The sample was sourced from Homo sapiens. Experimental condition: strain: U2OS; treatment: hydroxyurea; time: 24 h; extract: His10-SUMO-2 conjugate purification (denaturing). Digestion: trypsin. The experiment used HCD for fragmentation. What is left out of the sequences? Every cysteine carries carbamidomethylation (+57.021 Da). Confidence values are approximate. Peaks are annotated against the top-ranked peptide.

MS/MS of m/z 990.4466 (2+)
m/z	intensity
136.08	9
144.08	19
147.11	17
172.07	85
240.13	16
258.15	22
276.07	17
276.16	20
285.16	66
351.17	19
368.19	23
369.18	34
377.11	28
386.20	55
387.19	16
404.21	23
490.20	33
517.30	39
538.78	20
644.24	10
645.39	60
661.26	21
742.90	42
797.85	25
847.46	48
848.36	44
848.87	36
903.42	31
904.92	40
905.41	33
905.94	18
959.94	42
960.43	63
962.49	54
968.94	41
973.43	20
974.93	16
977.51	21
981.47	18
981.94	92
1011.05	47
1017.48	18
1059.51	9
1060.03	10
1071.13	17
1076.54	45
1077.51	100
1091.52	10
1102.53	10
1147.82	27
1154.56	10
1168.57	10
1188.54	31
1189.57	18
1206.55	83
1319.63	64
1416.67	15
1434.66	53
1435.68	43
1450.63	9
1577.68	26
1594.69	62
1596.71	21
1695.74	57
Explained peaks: 147.11 y1, 276.16 y2, 404.21 y3, 517.30 y4, 645.39 y5, 847.46 y7, 962.49 y8, 1077.51 y9, 1206.55 y10, 1319.63 y11, 1434.66 y12, 1594.69 y13, 797.85 y13^2, 1695.74 y14, 904.92 y15^2, 172.07 b1, 285.16 b2, 386.20 b3, 661.26 b5, 258.15 y2-H2O, 387.19 y3-NH3, 1059.51 y9-H2O, 1188.54 y10-H2O, 1416.67 y12-H2O, 1577.68 y13-NH3, 368.19 b3-H2O, 369.18 b3-NH3, 644.24 b5-NH3, 144.08 a1, 981.94 precursor-NH3^2, 276.07 CD internal, 377.11 TCD internal, 490.20 LTCD internal
Match: [+43.0058]-QLTCDLEDDSDKLQEK
Certainty: 99%
Elemental formula: C79H130N22O35S
Intensity explained: 63%
Bond coverage: 14 of 15
Protein: MAX gene-associated protein (MGA, Q8IWI9)
Location: 1292-1307
Taxon: Homo sapiens
Neutral mass: 1978.879 Da
Order taken from the database: S10-D11